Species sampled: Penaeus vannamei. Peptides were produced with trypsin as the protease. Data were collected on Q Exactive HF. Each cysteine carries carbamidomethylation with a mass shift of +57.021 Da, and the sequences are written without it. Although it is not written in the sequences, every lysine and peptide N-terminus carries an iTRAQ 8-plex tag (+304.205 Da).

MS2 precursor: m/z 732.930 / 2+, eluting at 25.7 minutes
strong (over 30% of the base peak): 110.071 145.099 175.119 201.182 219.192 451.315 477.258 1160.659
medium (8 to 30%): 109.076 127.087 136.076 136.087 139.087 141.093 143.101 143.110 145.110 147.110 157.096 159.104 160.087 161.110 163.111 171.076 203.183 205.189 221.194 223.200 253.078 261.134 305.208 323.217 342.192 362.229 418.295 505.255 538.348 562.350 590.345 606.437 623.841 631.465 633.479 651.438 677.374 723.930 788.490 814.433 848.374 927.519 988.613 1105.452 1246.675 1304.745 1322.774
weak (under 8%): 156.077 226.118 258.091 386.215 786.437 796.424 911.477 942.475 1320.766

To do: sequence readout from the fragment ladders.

In neutral form, the 2+ precursor at m/z 732.930 has a mass of 1463.845 Da.

In the y series, reading runs from the C-terminus and begins at water plus a proton (19.018):
y1 451.315: +432.297 = K(+304.21)
y2 538.348: +87.033 = S
y3 651.438: +113.090 = L/I
y4 788.490: +137.052 = H
y6 988.613: +200.123 = a gap that fits L/I + S, or T + V (order open)
Intact peptide (MH+) less the final y ion: 476.24 = a gap that fits D + G, after taking off the terminal +304.21 (order open)

b ladder, starting at 1.007 for a proton, read from the N-terminus:
b1 362.229: +361.222 = G with the terminal +304.21
b2 477.258: +115.029 = D
b3 590.345: +113.087 = L/I
b4 677.374: +87.029 = S
b5 814.433: +137.059 = H
b6 927.519: +113.086 = L/I
Beyond the last b ion, up to the whole peptide (MH+, less water): 519.32 = a gap that fits K(+304.21) + S (order open)

The matched sequence, GDLSHLSK, has a theoretical mass of 1463.856 Da. These steps cannot tell L from I.

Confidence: almost certain, 99%
Ion assignments: {"immonium H": 110.071, "b1": 362.229, "y1": 451.315, "b2": 477.258, "y2": 538.348, "a3": 562.350, "b3": 590.345, "y3": 651.438, "b4": 677.374, "prec-H2O 2+": 723.930, "a5": 786.437, "y4": 788.490, "b5-H2O": 796.424, "b5": 814.433, "b6": 927.519, "y6": 988.613}